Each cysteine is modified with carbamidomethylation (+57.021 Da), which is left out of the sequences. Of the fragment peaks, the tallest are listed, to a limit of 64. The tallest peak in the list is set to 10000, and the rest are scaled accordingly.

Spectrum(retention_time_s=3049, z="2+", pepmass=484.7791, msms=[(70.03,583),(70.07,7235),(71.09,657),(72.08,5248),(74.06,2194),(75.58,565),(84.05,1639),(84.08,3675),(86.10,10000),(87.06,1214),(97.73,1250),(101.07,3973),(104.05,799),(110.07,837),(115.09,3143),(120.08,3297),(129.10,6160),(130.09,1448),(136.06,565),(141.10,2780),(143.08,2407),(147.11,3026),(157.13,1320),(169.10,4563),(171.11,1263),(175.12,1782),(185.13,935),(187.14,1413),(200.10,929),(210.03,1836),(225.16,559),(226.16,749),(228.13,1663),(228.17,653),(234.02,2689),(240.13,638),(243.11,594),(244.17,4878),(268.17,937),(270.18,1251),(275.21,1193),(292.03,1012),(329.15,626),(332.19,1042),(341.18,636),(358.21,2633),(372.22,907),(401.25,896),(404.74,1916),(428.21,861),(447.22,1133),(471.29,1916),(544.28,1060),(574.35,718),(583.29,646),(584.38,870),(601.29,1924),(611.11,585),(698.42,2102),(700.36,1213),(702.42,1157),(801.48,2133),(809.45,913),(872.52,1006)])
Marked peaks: [(147.11, "y1"), (244.17, "y2"), (358.21, "y3"), (471.29, "y4"), (584.38, "y5"), (698.42, "y6"), (143.08, "b2"), (129.10, "y1-H2O"), (130.09, "y1-NH3"), (226.16, "y2-H2O"), (341.18, "y3-NH3"), (809.45, "y7-NH3"), (115.09, "a2"), (70.07, "P immonium"), (84.05, "Q-NH3 immonium"), (84.08, "K-NH3 immonium"), (86.10, "L/I immonium"), (87.06, "N immonium"), (101.07, "Q immonium")]
Candidates:
#1 AAQNILNPK	firm
Formula: C42H73N13O13
Theoretical neutral mass: 967.5451 Da
Error: -1.5 ppm
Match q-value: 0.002
Peptide ends: one end was not made by the enzyme
Residues whose order the peaks leave open: none

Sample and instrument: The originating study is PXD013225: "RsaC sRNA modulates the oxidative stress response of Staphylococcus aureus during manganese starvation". organism=Staphylococcus aureus. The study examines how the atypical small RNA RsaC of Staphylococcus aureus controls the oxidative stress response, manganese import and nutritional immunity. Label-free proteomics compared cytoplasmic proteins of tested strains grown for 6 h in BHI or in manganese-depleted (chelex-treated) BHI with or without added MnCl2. Experimental condition: material: cytoplasmic proteins; method: label-free nanoLC-MS/MS. The digest was prepared with trypsin.